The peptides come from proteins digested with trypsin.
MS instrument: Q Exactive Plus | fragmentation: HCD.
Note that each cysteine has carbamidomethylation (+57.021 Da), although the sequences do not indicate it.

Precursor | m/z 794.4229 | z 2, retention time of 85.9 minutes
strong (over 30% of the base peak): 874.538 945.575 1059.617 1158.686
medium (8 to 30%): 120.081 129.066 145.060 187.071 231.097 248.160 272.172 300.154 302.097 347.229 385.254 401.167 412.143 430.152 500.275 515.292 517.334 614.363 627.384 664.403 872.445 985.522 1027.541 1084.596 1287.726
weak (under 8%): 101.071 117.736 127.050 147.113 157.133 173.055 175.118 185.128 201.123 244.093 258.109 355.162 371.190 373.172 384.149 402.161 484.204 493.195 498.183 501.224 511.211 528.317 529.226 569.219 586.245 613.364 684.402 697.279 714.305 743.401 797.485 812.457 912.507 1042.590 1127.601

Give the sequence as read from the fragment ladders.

The precursor's neutral mass is 1586.831 Da, given m/z 794.4229 and charge 2+.

y-ion ladder, read starting at the C-terminus, from H2O plus a proton (19.018):
y1 147.113: +128.095 = K
y2 248.160: +101.047 = T
y3 347.229: +99.069 = V
y5 517.334: +170.105 = maybe A + V, or G + L/I; order not shown
y6 664.403: +147.069 = F
y8 874.538: +210.135 = maybe L/I + P; order not shown
y9 945.575: +71.037 = A
y10 1059.617: +114.042 = N
y11 1158.686: +99.069 = V
y12 1287.726: +129.040 = E
The last y ion falls 300.11 short of MH+, which corresponds to maybe H + Y, or N + W; order not shown

b ions: N-terminus first, starting mass one proton (1.007):
b 129.066: +128.059 = maybe Q, or A + G; order not shown
b 244.093: +115.027 = perhaps D
b 430.152: +186.059 = maybe A + D, or E + G; order not shown
b 529.226: +99.074 = V
b 714.305: +185.079 = maybe A + N, or G + Q; order not shown

Between the cleavages of b 244.093 and y 1287.726, by the precursor mass: 57.03 = G

Combined: {128.059}{115.027}GEVNA{210.135}F{170.105}VTK. These steps give only the mass of each gap.

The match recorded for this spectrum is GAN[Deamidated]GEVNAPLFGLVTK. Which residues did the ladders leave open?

GA accounts for the 128.059 gap (calc. 128.059).
N[Deamidated] accounts for the 115.027 gap (calc. 115.027).
PL accounts for the 210.135 gap (calc. 210.137).
GL accounts for the 170.105 gap (calc. 170.106).
Calculated mass 1586.830 Da; observed 1586.831 Da.

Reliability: 0.98
Fragment annotation: 101.071: a2, 120.081: immonium F, 129.066: b2, 145.060: internal N[Deamidated]G-CO, 147.113: y1, 173.055: internal N[Deamidated]G, 187.071: internal AN[Deamidated], 201.123: internal VT, 244.093: b3, 248.160: y2, 302.097: internal N[Deamidated]GE, 347.229: y3, 401.167: internal N[Deamidated]GEV, 402.161: a5, 412.143: b5-H2O, 430.152: b5, 511.211: b6-H2O, 517.334: y5, 528.317: internal PLFGL, 529.226: b6, 627.384: internal PLFGLV, 664.403: y6, 697.279: b8-NH3, 714.305: b8, 874.538: y8, 945.575: y9, 1042.590: y10-NH3, 1059.617: y10, 1158.686: y11, 1287.726: y12